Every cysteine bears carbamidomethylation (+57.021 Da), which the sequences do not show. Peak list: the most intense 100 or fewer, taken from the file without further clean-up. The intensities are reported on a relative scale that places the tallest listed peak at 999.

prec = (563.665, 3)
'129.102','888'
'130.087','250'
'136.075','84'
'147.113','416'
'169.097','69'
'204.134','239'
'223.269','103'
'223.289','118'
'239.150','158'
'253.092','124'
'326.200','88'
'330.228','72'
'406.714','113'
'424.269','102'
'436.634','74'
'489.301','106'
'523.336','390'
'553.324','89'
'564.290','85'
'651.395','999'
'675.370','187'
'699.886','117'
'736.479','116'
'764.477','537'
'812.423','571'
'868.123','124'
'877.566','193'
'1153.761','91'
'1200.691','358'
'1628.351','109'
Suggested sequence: VRPAVQIIHDAIATGK - confident
Molecular formula: C75H129N23O21
Share of listed intensity explained: 85%
Bond coverage: 9 of 15
Source protein: Putative cysteine synthase (cysM1, A0A060HR66)
Location: 89-104
Organism: Nitrososphaera viennensis
Measured neutral mass: 1687.973 Da
Assignments:
ion	m/z
y1	147.113
y2	204.134
y5	489.301
y7	675.370
y8	812.423
y8(2+)	406.714
b4	424.269
b5	523.336
b6	651.395
b6(2+)	326.200
b7	764.477
b8	877.566
b11	1200.691
y1-H2O	129.102
y1-NH3	130.087
b2-NH3	239.150
a7	736.479
internal PA	169.097
internal HD	253.092

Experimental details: Source species: Nitrososphaera viennensis EN76. The sample: strain: EN76; material: cells; treatment: copper limitation (TETA chelator); time: 13 days; extract: TRIzol protein extract. Digestion protease: trypsin. Instrument | Q Exactive Plus. Fragments with a clear isotope pattern were recalculated as singly charged ions.